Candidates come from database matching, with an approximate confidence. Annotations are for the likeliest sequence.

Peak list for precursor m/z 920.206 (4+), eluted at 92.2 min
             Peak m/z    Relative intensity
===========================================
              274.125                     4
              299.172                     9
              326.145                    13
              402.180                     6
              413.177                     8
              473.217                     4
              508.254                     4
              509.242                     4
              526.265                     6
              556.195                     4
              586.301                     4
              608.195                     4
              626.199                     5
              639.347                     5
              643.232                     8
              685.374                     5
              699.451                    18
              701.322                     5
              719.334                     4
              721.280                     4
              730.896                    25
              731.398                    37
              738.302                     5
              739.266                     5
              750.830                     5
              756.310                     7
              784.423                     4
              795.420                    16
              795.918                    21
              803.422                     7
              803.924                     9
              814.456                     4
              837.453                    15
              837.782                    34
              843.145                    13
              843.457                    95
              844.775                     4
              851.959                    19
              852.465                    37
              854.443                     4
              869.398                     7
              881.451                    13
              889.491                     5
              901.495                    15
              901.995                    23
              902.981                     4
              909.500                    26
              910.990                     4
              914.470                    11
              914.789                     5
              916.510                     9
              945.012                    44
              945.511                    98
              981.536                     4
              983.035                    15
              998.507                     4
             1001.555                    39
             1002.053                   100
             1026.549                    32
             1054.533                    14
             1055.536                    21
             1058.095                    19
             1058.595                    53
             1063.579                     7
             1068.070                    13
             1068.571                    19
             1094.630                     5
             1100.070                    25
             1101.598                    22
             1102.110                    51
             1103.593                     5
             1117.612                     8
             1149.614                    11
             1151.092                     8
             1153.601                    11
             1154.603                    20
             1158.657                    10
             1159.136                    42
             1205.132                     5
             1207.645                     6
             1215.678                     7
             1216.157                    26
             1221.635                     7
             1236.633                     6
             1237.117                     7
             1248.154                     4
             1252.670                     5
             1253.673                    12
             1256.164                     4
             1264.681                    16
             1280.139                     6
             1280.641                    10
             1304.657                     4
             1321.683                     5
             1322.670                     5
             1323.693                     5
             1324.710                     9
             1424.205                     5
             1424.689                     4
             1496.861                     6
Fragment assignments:
881.451  y7
1321.683  y11
803.422  y13++ +QR
909.500  y15++ +IV
983.035  y16++ +F
1026.549  y17++ +S
1100.070  y18++ +M(+15.99)
1149.614  y19++ +V
1236.633  y20++ +C(+71.04)
1280.139  y21++ +S
299.172  b3 +INA
719.334  b7
1304.657  y11-NH3
1068.070  y18-CH4SO++
701.322  b7-H2O
803.924  y13++ isotope
1068.571  y18-CH4SO++ isotope
1280.641  y21++ isotope
Candidates, best first: {"INAFDASIGTESC(+71.04)VM(+15.99)SFIVQRPITEPGFYLER": "about even, 40%"}
Precursor neutral mass: 3676.795 Da

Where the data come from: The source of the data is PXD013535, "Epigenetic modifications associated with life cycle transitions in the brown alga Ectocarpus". Sample origin: Ectocarpus siliculosus. Recorded for this sample: strain: Ec32; material: histones from isolated nuclei; extract: acid-extracted histones, SDS-PAGE gel band, protease digest. The proteins had been digested by trypsin. Mass spectrometer: Q Exactive HF-X. Fragmentation method: HCD.